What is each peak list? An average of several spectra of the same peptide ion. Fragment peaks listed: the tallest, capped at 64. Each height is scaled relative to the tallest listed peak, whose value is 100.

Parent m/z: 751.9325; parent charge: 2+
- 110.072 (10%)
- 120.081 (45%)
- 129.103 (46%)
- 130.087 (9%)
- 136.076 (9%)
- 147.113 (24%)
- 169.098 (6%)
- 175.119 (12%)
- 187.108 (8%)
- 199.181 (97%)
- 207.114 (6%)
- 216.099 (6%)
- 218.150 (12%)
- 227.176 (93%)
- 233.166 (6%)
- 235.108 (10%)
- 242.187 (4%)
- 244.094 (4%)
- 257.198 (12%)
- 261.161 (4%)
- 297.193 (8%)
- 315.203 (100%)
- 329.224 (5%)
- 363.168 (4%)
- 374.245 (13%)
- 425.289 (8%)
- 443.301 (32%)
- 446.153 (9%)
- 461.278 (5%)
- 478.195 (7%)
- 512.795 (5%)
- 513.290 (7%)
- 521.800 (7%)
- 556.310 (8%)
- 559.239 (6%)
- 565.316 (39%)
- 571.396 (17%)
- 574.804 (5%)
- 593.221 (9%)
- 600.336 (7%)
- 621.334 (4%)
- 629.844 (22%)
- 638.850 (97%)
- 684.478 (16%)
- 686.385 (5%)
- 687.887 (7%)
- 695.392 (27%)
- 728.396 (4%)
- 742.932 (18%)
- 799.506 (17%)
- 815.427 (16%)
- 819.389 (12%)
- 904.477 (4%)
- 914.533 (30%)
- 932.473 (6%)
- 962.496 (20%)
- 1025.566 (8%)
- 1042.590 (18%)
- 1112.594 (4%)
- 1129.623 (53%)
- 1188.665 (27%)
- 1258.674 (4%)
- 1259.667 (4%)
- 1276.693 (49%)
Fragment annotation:
* 147.113 = y1
* 218.150 = y2
* 315.203 = y3
* 443.301 = y4
* 571.396 = y5
* 684.478 = y6
* 799.506 = y7
* 914.533 = y8
* 1042.590 = y9
* 521.800 = y9^2
* 1129.623 = y10
* 565.316 = y10^2
* 1276.693 = y11
* 638.850 = y11^2
* 695.392 = y12^2
* 227.176 = b2
* 374.245 = b3
* 461.278 = b4
* 819.389 = b7
* 932.473 = b8
* 1188.665 = b10
* 129.103 = y1-H2O
* 130.087 = y1-NH3
* 297.193 = y3-H2O
* 425.289 = y4-H2O
* 1025.566 = y9-NH3
* 512.795 = y9-H2O^2
* 513.290 = y9-NH3^2
* 1112.594 = y10-NH3
* 556.310 = y10-H2O^2
* 1258.674 = y11-H2O
* 1259.667 = y11-NH3
* 629.844 = y11-H2O^2
* 686.385 = y12-H2O^2
* 199.181 = a2
* 904.477 = a8
* 742.932 = parent-H2O^2
* 169.098 = internal PA
* 207.114 = internal FS-CO
* 216.099 = internal SQ
* 233.166 = internal LF-CO
* 235.108 = internal FS
* 242.187 = internal IK
* 244.094 = internal QD
* 257.198 = internal KK
* 261.161 = internal LF
* 363.168 = internal FSQ
* 446.153 = internal SQDD
* 478.195 = internal FSQD
* 120.081 = immonium F
Best hit: LLFSQDDIKKPAK
Estimated confidence: 0.99
Elemental formula: C69H115N17O20
Bonds covered: 12 of 12
Protein: Probable ATP-binding protein YbiT (ybiT, P0A9U3)
Taxon: Escherichia coli

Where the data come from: The sample is from Escherichia coli. The data were collected using HCD fragmentation.